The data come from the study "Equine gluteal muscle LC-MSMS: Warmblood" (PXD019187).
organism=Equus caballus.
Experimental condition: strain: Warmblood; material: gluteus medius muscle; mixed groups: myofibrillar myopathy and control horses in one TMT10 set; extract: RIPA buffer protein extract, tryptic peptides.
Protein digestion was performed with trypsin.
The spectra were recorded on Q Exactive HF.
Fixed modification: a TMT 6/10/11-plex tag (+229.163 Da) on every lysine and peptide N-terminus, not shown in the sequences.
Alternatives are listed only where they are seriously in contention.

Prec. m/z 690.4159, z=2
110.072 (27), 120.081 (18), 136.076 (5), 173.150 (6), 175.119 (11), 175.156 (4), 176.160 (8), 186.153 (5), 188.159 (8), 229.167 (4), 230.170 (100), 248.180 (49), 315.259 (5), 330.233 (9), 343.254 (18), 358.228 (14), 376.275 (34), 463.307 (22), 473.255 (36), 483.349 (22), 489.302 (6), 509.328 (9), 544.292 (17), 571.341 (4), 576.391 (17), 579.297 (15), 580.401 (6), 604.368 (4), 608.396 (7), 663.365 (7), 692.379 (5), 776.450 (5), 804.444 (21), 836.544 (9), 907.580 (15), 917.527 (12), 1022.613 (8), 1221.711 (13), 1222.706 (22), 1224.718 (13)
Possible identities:
#1 QDAFLLSK [0.99]
Elemental formula: C58[13C]8H108N12[15N]2O17 | Calculated mass: 1378.8226 Da | Precursor error: -3.9 ppm | Share of listed intensity explained: 54% | Cleavages seen: 6 of 7 | Protein: Thimet oligopeptidase (THOP1, A0A9L0S214) | Position in protein: 823-830 | Precursor neutral mass: 1378.817 Da
Assigned peaks:
mz,ion
230.170,cleaved tag
473.255,b2
376.275,y1
463.307,y2
804.444,b5
120.081,immonium F
544.292,b3
576.391,y3
907.580,y6
358.228,b1
917.527,b6
330.233,a1
836.544,y5
1022.613,y7
776.450,a5